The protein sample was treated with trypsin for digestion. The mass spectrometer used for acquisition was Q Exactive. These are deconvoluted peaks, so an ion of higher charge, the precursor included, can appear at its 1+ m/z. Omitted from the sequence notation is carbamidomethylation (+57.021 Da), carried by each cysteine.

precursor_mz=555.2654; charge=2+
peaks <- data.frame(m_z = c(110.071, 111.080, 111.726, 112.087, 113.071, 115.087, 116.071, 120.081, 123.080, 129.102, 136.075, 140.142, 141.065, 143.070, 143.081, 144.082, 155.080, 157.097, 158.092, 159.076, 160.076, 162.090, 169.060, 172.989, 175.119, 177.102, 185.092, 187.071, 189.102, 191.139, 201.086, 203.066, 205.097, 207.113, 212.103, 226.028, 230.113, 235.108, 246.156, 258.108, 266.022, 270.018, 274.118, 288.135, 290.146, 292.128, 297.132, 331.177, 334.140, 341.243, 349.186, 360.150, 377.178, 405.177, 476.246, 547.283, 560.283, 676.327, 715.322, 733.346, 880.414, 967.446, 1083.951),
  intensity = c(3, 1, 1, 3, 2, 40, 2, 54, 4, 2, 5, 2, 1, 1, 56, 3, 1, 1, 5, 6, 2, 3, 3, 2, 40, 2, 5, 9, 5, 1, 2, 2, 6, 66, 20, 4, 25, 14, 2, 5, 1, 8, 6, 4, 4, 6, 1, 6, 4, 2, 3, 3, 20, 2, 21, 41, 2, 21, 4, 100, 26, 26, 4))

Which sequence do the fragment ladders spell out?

The precursor's neutral mass is 1108.516 Da, given m/z 555.2654 and charge 2+.

y ions in order from the C-terminus, measured from water plus a proton (19.018):
y1 175.119: +156.101 = R
y2 290.146: +115.027 = D
y4 476.246: +186.100 = perhaps S + V (order unknown)
y5 547.283: +71.037 = A
y6 676.327: +129.044 = E
y8 880.414: +204.087 = perhaps F + G (order unknown)
y9 967.446: +87.032 = S
Subtracting the last y ion from MH+: 142.08 = a gap consistent with A + A

Take a proton (1.007) as the start and read the b series from the N-terminus:
b2 143.081: +142.074 = a gap consistent with A + A
b3 230.113: +87.032 = S
b4 377.178: +147.065 = F
b 733.346: +356.168 = residues not identified by this step
Beyond the last b ion, up to the whole peptide (MH+, less water): 358.17 = residues not identified by this step

Given the precursor mass, the b ion at 377.178 and the y ion at 676.327 break bonds that are 57.03 apart: G
Given the precursor mass, the b ion at 733.346 and the y ion at 476.246 break bonds that are 99.06 apart: V
Given the precursor mass, the b ion at 733.346 and the y ion at 290.146 break bonds that are 87.04 apart: S

Combined: <142.074>SFGEAVSDR. These steps give only the mass of each gap.

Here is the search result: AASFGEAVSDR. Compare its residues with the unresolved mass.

AA accounts for the 142.074 gap (calc. 142.074).
Total: 1108.515 Da calculated, 1108.516 Da from the precursor.

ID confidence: 99%
Matched peaks: {"175.119": "y1", "290.146": "y2", "476.246": "y4", "547.283": "y5", "676.327": "y6", "880.414": "y8", "967.446": "y9", "143.081": "b2", "230.113": "b3", "377.178": "b4", "733.346": "b8", "158.092": "y1-NH3", "360.150": "y3-NH3", "212.103": "b3-H2O", "115.087": "a2", "349.186": "a4", "141.065": "internal AS-H2O", "159.076": "internal AS", "169.060": "internal GE-H2O", "177.102": "internal FG-CO", "187.071": "internal GE", "201.086": "internal EA", "203.066": "internal SD", "205.097": "internal FG", "207.113": "internal SF-CO", "235.108": "internal SF", "258.108": "internal GEA", "274.118": "internal SFG-H2O", "292.128": "internal SFG", "334.140": "internal FGE", "405.177": "internal FGEA", "112.087": "imm R-NH3", "120.081": "imm F"}